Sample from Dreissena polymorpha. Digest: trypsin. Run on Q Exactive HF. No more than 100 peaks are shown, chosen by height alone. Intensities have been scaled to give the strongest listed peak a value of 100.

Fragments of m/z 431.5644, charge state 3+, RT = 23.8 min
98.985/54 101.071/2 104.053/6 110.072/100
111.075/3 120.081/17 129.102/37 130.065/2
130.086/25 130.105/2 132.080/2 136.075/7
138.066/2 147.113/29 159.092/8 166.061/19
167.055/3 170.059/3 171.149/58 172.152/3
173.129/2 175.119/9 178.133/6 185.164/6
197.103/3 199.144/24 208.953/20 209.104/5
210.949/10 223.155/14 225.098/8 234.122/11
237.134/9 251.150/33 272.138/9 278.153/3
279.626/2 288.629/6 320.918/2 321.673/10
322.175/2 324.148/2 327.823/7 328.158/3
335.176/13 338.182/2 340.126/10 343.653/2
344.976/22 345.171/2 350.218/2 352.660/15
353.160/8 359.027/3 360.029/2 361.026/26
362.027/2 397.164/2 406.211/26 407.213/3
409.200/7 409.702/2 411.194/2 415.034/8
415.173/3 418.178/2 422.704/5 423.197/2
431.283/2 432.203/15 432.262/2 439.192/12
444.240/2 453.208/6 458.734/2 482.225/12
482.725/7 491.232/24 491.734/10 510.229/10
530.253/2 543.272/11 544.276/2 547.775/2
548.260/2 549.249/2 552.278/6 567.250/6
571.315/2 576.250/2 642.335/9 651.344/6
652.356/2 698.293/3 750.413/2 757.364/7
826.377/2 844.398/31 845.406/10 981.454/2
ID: VVLHSDVHAGMK, very strong, 99%
Modifications: none
Theoretical neutral mass: 1291.6707 Da
Error: +0.5 ppm
Cleavages seen: 10 of 11
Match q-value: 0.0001
Protein: Uncharacterized protein (DPMN_089093, A0A9D4KVR5)
Location: 123-134
Observed mass: 1291.671 Da
Residues whose order the peaks leave open: none
Peak identities:
104.05,immonium M
110.07,immonium H
111.08,immonium H isotope
129.10,y1-H2O
130.09,y1-NH3
130.11,y1-H2O isotope
147.11,y1
171.15,a2
172.15,a2 isotope
197.10,int. HS-CO
199.14,b2
209.10,int. HA
223.16,int. LH-CO
225.10,int. HS
237.13,int. VH
251.15,int. LH
272.14,y5 2+
278.15,y2
321.67,y6 2+
322.18,y6 2+ isotope
327.82,y9 3+
328.16,y9 3+ isotope
335.18,y3
338.18,int. LHS
340.13,int. HSD
350.22,int. VLH
397.16,int. HAGM
406.21,y4
407.21,y4 isotope
422.70,y8 2+
423.20,int. DVHA
439.19,int. HSDV
444.24,b8 2+
453.21,int. LHSD
482.23,y9-H2O 2+
482.73,y9-H2O 2+ isotope
491.23,y9 2+
491.73,y9 2+ isotope
543.27,y5
544.28,y5 isotope
547.78,y10 2+
642.34,y6
651.34,b6
750.41,b7
757.36,y7
844.40,y8
845.41,y8 isotope
981.45,y9